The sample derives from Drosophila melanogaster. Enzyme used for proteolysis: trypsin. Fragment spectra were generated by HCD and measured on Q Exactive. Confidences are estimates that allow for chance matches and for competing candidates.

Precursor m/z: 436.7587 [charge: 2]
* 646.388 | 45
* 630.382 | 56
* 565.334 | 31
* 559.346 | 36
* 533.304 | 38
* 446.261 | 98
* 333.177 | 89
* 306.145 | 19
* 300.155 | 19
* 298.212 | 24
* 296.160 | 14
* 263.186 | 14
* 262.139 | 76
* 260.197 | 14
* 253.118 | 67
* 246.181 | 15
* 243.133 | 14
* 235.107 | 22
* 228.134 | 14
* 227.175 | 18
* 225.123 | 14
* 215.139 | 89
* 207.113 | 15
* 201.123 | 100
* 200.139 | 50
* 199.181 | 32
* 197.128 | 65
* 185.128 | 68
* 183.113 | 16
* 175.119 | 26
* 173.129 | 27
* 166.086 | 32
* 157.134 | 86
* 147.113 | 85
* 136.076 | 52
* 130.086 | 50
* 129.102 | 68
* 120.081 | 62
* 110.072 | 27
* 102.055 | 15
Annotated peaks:
- 446.261: y4
- 333.177: y3
- 215.139: a2
- 147.113: y1
- 262.139: y2
- 129.102: y1-18
- 630.382: y6
- 130.086: y1-17
- 559.346: y5
- 298.212: LAL internal
- 300.155: LAD internal
- 102.055: a1
- 296.160: b3-18
- 243.133: b2
- 225.123: b2-18
Putative peptide: ELALLADK (confidence 99%)
Modified residues: none; Monoisotopic mass: 871.5015 Da; Bonds covered: 6 of 7; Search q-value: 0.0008; Source protein: LD30155p (lost, Q9VN21); Protein positions: 99-106